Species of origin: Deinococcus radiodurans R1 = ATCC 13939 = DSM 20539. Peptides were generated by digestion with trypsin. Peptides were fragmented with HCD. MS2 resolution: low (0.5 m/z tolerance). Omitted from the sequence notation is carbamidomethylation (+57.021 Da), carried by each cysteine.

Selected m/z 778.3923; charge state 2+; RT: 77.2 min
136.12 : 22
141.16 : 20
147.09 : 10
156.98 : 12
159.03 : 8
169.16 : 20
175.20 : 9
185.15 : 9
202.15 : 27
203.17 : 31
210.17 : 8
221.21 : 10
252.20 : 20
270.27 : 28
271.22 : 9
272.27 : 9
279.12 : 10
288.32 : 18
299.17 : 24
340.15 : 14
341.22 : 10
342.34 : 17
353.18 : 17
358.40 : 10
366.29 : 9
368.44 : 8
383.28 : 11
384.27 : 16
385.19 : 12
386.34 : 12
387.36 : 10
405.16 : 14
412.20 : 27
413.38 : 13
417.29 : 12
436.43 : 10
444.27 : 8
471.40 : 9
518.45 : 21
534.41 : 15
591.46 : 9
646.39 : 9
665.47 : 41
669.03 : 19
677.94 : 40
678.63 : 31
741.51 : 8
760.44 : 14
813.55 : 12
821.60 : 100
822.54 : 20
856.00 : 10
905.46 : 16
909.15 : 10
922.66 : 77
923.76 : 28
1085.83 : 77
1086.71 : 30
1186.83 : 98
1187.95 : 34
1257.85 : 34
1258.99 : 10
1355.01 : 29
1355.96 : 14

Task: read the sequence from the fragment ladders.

Taking the precursor at m/z 778.3923 with its charge of 2+, we get a neutral mass of 1554.770 Da.

Start at 19.018 (water plus a proton) and follow the y series from the C-terminus:
y1 175.20: +156.18 = R
y2 288.32: +113.12 = L/I
y3 417.29: +128.97 = E
y4 518.45: +101.16 = T
y5 665.47: +147.02 = F
y? 821.60: +156.13 = tentatively R, or G + V, order unknown
y? 922.66: +101.06 = T
y? 1085.83: +163.17 = Y
y? 1186.83: +101.00 = T
y? 1257.85: +71.02 = A
y? 1355.01: +97.16 = P
Step from the final y ion to the whole peptide (MH+): 200.77 = tentatively N + S, order unknown

With a proton (1.007) as the starting point, the b ladder from the N-terminus reads:
b2 202.15: +201.14 = tentatively N + S, order unknown
b3 299.17: +97.02 = P
b5 471.40: +172.23 = tentatively A + T, or D + G, order unknown

These steps get as far as [gap 201.14]PATYT[gap 156.13]FTELR, leaving the gaps open. Any L could be I.

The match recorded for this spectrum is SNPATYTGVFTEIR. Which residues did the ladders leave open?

201.14 = SN (calculated 201.075)
156.13 = GV (calculated 156.090)
Whole peptide: calculated 1554.768 Da, measured 1554.770.

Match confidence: very high
Ion assignments: 175.20 [y1]; 288.32 [y2]; 417.29 [y3]; 518.45 [y4]; 665.47 [y5]; 821.60 [y7]; 922.66 [y8]; 1085.83 [y9]; 1186.83 [y10]; 1257.85 [y11]; 1355.01 [y12]; 677.94 [y12²⁺]; 202.15 [b2]; 299.17 [b3]; 471.40 [b5]; 270.27 [y2-H2O]; 185.15 [b2-NH3]; 353.18 [b4-NH3]; 342.34 [a4]; 136.12 [imm. Y]; 822.54 [y7 M+1]; 923.76 [y8 M+1]; 1086.71 [y9 M+1]; 1187.95 [y10 M+1]; 1258.99 [y11 M+1]; 1355.96 [y12 M+1]